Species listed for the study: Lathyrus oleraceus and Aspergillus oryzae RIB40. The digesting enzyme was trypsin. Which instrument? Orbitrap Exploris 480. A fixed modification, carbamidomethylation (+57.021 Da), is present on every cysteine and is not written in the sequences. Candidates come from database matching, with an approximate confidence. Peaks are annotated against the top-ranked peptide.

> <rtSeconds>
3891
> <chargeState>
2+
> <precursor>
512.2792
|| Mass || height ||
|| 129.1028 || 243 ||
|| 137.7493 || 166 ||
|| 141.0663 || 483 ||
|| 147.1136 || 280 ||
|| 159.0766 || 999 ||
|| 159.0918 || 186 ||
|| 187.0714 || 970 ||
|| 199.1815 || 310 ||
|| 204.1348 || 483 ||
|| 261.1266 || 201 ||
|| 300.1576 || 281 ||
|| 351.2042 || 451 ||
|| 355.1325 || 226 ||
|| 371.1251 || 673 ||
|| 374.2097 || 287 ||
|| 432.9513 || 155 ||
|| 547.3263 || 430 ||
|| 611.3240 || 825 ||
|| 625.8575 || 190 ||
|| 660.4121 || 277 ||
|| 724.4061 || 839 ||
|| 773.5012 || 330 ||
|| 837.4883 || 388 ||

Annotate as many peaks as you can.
{"147.11": "y1 +K", "204.13": "y2 +G", "351.20": "y3 +F", "611.32": "y5 +M(ox)I", "724.41": "y6 +I", "837.49": "y7 +L", "187.07": "b2 +GE", "300.16": "b3 +L", "129.10": "y1-H2O", "547.33": "y5-CH4SO", "660.41": "y6-CH4SO", "159.08": "a2", "261.13": "int. IM(ox)", "374.21": "int. LIM(ox)"}

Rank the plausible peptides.
GELIM(ox)IFGK (prob. 99%)

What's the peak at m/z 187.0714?
At m/z 187.0714: b2, corresponding to the first 2 residues (GE), charge 1+.

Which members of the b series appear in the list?
b2 and b3.